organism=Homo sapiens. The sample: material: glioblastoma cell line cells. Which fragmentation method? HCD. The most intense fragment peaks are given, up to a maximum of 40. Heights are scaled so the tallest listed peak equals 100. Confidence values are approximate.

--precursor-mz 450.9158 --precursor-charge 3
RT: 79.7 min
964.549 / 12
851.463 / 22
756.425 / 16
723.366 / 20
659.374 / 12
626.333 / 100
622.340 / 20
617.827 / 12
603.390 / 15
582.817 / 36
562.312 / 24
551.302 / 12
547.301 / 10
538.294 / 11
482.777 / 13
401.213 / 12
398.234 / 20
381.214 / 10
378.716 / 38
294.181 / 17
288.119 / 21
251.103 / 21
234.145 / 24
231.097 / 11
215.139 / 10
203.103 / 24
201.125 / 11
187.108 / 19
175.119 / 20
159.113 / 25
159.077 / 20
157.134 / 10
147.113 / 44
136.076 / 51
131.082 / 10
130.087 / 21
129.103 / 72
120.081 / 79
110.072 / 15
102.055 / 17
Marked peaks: 147.11 (y1+), 234.15 (y2+), 381.21 (y3+), 723.37 (y6+), 851.46 (y7+), 964.55 (y8+), 482.78 (y8++), 547.30 (y9++), 582.82 (y10++), 626.33 (y11++), 187.11 (b2+), 129.10 (y1-H2O+), 130.09 (y1-NH3+), 538.29 (y9-H2O++), 159.11 (a2+), 131.08 (internal SA-CO), 159.08 (internal SA), 288.12 (internal SAE), 102.06 (E immonium), 120.08 (F immonium)
Proposed sequence: VSAEIKNDLFSK (99%)
Theoretical neutral mass: 1349.7191 Da
Intensity explained: 62%
Cleavages seen: 9 of 11
Protein: SH3 domain-binding protein 4 (SH3BP4, Q9P0V3)